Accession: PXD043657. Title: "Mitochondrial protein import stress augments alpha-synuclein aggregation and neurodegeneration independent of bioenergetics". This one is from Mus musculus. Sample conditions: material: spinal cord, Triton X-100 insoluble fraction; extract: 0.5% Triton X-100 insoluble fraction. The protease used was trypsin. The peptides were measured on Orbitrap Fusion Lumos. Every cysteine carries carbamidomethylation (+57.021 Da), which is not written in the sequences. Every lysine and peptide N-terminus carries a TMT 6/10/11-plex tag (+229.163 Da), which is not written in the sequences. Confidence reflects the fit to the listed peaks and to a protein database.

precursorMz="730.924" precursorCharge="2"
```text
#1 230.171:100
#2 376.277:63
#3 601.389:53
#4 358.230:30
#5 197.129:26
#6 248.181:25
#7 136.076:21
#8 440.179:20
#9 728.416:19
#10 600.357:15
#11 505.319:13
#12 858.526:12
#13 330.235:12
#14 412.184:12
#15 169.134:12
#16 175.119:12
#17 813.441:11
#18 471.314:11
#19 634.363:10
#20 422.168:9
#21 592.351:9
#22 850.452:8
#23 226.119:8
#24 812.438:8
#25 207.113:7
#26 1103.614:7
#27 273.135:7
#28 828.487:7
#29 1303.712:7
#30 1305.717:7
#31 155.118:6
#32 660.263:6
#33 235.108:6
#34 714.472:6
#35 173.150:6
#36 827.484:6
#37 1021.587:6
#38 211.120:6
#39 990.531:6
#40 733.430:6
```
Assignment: QLEQVEEK, probability 0.99
PTMs: only the fixed ones | Calculated mass: 1459.8288 Da | Intensity explained: 48% | Cleavages seen: 7 of 7 | Protein match: [F-actin]-monooxygenase MICAL3 (Mical3, Q8CJ19) | Location: 1848-1855 | Precursor neutral mass: 1459.833 Da | Order not shown by the fragments: none
Peak labels:
* 230.171 = cleaved tag
* 330.235 = a1+
* 358.230 = b1+
* 376.277 = y1+
* 471.314 = b2+
* 505.319 = y2+
* 600.357 = b3+
* 634.363 = y3+
* 728.416 = b4+
* 733.430 = y4+
* 827.484 = b5+
* 990.531 = y6+
* 1103.614 = y7+